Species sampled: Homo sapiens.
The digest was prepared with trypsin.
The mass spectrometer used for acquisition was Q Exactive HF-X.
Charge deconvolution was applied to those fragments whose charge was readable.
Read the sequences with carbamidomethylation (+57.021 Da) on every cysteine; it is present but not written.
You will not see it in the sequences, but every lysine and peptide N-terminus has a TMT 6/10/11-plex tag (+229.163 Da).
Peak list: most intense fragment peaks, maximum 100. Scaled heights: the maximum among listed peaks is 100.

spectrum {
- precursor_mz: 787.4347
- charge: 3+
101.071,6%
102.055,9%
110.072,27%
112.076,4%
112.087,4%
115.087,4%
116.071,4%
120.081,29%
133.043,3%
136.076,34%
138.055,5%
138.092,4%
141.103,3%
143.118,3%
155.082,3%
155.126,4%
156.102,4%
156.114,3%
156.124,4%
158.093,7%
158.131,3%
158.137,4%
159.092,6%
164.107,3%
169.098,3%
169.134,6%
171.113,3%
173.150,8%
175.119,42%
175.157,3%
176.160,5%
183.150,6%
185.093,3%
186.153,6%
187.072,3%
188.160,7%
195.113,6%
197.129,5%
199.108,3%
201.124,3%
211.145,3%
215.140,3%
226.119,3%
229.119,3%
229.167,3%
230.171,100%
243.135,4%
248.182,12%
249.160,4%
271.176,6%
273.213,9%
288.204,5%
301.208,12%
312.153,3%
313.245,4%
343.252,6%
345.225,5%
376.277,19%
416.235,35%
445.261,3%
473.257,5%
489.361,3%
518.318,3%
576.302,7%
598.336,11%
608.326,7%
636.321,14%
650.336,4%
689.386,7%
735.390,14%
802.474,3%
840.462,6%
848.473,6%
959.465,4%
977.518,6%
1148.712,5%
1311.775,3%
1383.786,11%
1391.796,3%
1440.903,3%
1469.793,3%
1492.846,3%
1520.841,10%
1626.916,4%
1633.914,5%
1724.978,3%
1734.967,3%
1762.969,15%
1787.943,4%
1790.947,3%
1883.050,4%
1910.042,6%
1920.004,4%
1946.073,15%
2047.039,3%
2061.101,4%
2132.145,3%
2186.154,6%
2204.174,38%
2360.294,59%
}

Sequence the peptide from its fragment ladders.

Given a precursor m/z of 787.4347 and a charge of 3+, the neutral mass equals 2359.282 Da.

The y ions, taken from the C-terminus, build up from water plus a proton (19.018):
y1 175.119: +156.101 = R
y2 288.204: +113.085 = L/I
y4 598.336: +310.132 = possibly F + Y
y6 840.462: +242.126 = possibly E + L/I
y? 1383.786: +543.324 = possibly K(+229.16) + W
y? 1724.978: +341.192 = a stretch of undetermined residues
Remaining mass between the last y ion and MH+: 635.31 = a stretch of undetermined residues

b series, N-terminal end first, starting from the mass of a proton (1.007):
b1 301.208: +300.201 = A with the terminal +229.16
b2 416.235: +115.027 = D
b3 473.257: +57.022 = G
b4 636.321: +163.064 = Y
b5 735.390: +99.069 = V
b6 848.473: +113.083 = L/I
b7 977.518: +129.045 = E
b9 1391.796: +414.278 = possibly G + K(+229.16)
b10 1520.841: +129.045 = E
b11 1633.914: +113.073 = L/I
b12 1762.969: +129.055 = E
b13 1910.042: +147.073 = F
From the last b ion to the whole peptide (MH+ - H2O): 432.24 = a stretch of undetermined residues

b 1910.042 plus y 288.204 differs from the neutral mass plus two protons by 163.05 = Y

Combined: ADGYVLE<414.278>ELEFYLR. These steps give only the mass of each gap. I and L are not distinguished.

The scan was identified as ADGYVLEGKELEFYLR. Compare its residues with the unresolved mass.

- GK[+229.1629]: calculated 414.279, observed 414.278
Whole peptide: calculated 2359.283 Da, measured 2359.282.

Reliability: near certain, 99%
Fragment matches:
102.055,imm. E
112.087,imm. R-NH3
120.081,imm. F
136.076,imm. Y
158.093,y1-NH3+
175.119,y1+
230.171,whole tag
271.176,y2-NH3+
273.213,a1+
288.204,y2+
301.208,b1+
416.235,b2+
445.261,a3+
473.257,b3+
598.336,y4+
608.326,a4+
636.321,b4+
735.390,b5+
840.462,y6+
848.473,b6+
977.518,b7+
1383.786,y9+
1391.796,b9+
1492.846,a10+
1520.841,b10+
1633.914,b11+
1724.978,y12+
1734.967,a12+
1762.969,b12+
1910.042,b13+
2360.294,p+